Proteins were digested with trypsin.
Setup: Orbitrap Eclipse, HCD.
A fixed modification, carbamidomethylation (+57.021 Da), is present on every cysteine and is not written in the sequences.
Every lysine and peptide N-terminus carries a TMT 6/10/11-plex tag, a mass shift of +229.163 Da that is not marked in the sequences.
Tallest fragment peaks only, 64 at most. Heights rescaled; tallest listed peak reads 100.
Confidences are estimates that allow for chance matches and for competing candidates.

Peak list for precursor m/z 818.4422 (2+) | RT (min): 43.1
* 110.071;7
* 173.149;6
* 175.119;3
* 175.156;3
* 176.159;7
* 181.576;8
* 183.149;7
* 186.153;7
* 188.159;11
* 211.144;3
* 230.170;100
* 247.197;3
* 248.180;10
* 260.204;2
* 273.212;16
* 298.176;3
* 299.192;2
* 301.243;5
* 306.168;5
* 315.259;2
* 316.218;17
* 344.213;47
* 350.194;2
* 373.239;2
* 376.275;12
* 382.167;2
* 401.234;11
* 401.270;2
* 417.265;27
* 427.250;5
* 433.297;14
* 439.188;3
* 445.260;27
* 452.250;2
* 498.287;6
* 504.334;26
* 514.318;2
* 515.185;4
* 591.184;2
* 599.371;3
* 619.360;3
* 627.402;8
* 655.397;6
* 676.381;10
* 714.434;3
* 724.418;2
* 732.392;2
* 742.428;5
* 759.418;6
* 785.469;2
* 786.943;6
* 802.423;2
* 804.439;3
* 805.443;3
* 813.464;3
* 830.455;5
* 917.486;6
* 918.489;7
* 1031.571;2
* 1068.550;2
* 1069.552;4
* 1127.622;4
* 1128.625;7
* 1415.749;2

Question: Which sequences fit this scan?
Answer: NTPISAM(ox)GDAGK (99%)

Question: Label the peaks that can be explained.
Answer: 230.170 cleaved tag, 298.176 PIS internal, 316.218 a1, 344.213 b1, 376.275 y1, 417.265 a2, 427.250 b2-H2O, 433.297 y2, 445.260 b2, 504.334 y3, 514.318 a3, 619.360 y4, 627.402 a4, 655.397 b4, 676.381 y5, 714.434 a5, 724.418 b5-H2O, 742.428 b5, 759.418 y6-CH4SO, 785.469 a6, 813.464 b6, 830.455 y7-CH4SO, 917.486 y8-CH4SO, 1068.550 b9-CH4SO, 1127.622 y10-CH4SO

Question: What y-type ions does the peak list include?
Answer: y1, y2, y3, y4 and y5.

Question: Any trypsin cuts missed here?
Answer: Missed sites: 0.

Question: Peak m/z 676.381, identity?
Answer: The annotation at m/z 676.381 is y5, which stands for the last 5 residues (GDAGK), charge 1+.